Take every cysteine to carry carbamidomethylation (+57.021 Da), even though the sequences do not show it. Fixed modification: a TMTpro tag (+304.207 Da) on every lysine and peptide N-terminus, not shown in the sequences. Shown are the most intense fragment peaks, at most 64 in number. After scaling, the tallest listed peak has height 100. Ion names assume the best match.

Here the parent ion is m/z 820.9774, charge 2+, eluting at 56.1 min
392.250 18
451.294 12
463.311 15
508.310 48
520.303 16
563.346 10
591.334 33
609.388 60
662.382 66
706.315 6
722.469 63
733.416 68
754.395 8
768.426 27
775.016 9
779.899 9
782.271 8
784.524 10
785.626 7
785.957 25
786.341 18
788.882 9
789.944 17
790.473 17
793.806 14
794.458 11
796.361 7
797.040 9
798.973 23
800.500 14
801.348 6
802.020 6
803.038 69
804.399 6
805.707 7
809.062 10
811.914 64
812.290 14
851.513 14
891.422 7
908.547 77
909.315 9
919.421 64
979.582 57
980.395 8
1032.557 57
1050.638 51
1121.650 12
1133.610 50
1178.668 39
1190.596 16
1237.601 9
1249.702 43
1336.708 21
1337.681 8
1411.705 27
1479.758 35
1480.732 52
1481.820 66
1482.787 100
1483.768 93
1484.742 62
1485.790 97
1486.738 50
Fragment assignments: y3 = 609.39, y4 = 722.47, y5 = 851.51, y6 = 908.55, y7 = 979.58, y9 = 1121.65, y10 = 1178.67, y11 = 1249.70, b1 = 392.25, b3 = 520.30, b4 = 591.33, b5 = 662.38, b6 = 733.42, b9 = 1032.56, b10 = 1133.61, a4 = 563.35
Putative IDs:
* SAGAAAGELTGK, 99%
Molecular formula: C58[13C]14H123N15[15N]4O23; Theoretical neutral mass: 1639.9390 Da; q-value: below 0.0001; Protein match: Peptidase S8/S53 domain-containing protein (KY5_5080, A0A291QEW0); Residues: 39-50

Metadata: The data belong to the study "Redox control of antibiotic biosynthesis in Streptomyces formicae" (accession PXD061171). Sample source (organism): Streptomyces formicae. Experimental condition: material: whole-cell biomass; medium: SFM agar; time: 5 days growth. Proteolytic enzyme: trypsin. The spectra come from Orbitrap Eclipse, and fragmentation was by CID.